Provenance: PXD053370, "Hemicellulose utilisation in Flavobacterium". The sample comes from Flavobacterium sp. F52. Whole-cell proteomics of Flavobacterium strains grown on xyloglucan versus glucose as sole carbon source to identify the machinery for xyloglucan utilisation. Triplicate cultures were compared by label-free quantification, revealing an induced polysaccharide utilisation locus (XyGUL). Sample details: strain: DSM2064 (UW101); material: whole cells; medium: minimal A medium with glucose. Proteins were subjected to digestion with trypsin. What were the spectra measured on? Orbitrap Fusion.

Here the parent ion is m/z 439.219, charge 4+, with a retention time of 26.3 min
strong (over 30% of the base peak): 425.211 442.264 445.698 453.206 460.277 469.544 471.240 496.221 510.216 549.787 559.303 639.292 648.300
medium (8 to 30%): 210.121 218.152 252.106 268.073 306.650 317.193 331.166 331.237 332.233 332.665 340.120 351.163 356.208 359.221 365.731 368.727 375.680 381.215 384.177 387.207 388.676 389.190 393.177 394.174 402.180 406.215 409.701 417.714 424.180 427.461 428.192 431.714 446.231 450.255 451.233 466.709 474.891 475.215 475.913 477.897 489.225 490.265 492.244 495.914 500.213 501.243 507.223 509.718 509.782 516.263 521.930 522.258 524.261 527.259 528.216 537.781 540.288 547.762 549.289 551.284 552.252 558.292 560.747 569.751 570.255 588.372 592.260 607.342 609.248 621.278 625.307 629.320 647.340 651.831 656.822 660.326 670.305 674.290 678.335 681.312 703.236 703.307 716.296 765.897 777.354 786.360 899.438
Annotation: y2 +AK = 218.15, y3 +L = 331.24, y4 +E = 460.28, y5 +K = 588.37, y9^2 = 558.29, b3 +SHD = 340.12, b4 +L = 453.21, b5 +W = 639.29, b6^2 +H = 388.68, b7^2 +N = 445.70, b8^2 +E = 510.22, b11^3 +FKE = 475.22, y4-18 = 442.26, y6-18^2 = 359.22, y9-18^2 = 549.29, y9-17^2 = 549.79, b5-18 = 621.28, b11-18^2 = 703.31, a4 = 425.21, int HNEF = 528.22, int HDLW = 552.25
Sequence: SHDLWHNEFKELAK
Estimated confidence: 99%
Competing matches: none found
Modified residues: none
Cleavages seen: 10 of 13
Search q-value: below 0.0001
Observed mass: 1752.847 Da
Residues whose order the peaks leave open: S1-D3, A13-K14